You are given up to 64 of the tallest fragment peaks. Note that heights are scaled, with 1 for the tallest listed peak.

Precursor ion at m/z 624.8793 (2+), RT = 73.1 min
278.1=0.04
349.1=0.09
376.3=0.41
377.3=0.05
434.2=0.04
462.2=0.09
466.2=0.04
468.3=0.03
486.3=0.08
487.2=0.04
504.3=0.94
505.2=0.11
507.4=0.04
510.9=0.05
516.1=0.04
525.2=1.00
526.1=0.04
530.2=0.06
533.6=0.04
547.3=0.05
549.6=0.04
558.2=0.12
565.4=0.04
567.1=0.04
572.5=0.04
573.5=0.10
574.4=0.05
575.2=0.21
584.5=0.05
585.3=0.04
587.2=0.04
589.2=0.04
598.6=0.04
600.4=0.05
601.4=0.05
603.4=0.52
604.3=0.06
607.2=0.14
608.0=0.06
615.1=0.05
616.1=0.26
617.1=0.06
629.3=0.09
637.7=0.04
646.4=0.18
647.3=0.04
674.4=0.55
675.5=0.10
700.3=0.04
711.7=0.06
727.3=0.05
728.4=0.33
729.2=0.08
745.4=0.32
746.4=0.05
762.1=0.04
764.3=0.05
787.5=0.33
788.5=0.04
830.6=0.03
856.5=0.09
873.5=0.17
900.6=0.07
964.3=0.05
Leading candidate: YNALLAVQK(+229.16)
Conf.: very strong, 99%
Mods: a TMT 6/10/11-plex tag on K9
Formula: C55[13C]4H98N13[15N]O15
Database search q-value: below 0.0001
Observed mass: 1247.744 Da
Fragment annotation:
278.1 → b2
349.1 → b3
376.3 → y1
377.3 → y1+i
434.2 → a4
462.2 → b4
486.3 → y2-H2O or y7(2+)
504.3 → y2
505.2 → y2+i
547.3 → a5
558.2 → b5-NH3
575.2 → b5
603.4 → y3
604.3 → y3+i
616.1 → prec-H2O(2+)
629.3 → b6-NH3
646.4 → b6
647.3 → b6+i
674.4 → y4
675.5 → y4+i
727.3 → b7-H2O
728.4 → b7-NH3
729.2 → b7-NH3+i
745.4 → b7
746.4 → b7+i
787.5 → y5
788.5 → y5+i
856.5 → b8-NH3
873.5 → b8
900.6 → y6

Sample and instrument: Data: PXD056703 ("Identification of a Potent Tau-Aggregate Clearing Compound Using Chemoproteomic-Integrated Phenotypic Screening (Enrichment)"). organism=Homo sapiens. Live SH-SY5Y cells treated with probe (5 µM) ± competitor (25 µM) 30 min; lysis, CuAAC click to biotin-azide, MeOH/CHCl3 precipitation, reduction/alkylation, streptavidin enrichment, on-bead trypsin digestion, TMT labelling, fractionation; Orbitrap Fusion Lumos. Experimental condition: strain: SH-SY5Y; material: cell lysate; extract: streptavidin enrichment of probe-labelled proteins. Peptides were produced with trypsin as the protease. Acquired on Orbitrap Fusion Lumos with CID. Fragment m/z values are accurate only to about 0.5.